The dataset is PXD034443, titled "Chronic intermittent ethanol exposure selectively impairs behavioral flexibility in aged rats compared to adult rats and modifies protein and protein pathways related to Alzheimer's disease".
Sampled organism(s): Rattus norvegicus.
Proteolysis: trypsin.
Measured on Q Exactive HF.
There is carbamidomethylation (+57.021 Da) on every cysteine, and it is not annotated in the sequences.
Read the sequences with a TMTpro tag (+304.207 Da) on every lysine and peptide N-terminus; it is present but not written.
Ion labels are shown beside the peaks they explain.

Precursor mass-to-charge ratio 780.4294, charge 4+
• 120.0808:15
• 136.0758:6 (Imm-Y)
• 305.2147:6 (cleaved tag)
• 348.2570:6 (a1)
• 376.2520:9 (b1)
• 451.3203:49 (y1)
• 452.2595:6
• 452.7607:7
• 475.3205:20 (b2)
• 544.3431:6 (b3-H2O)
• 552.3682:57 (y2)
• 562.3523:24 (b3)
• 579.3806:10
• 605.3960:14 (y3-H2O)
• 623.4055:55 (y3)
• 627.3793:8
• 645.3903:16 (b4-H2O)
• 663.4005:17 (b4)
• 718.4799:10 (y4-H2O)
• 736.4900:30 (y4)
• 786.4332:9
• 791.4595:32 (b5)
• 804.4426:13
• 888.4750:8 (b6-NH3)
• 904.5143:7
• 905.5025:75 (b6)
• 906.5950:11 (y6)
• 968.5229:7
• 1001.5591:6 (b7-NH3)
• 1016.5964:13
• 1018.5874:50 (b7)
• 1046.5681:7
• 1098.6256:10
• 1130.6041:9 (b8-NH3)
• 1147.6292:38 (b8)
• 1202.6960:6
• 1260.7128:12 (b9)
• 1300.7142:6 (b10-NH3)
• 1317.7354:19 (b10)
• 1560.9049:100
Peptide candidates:
#1 AVSTQNLELGLMTYDGNTGLLATK - 0.99
Formula: C124[13C]14H230N30[15N]4O44S
Calculated mass: 3117.6877 Da
Share of listed intensity explained: 73%
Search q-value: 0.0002
Protein match: Teneurin-2 (Tenm2, Q9R1K2)
Protein positions: 1669-1692
Species: Rattus norvegicus
Neutral mass: 3117.688 Da
Order taken from the database: L11-T18, G19-L20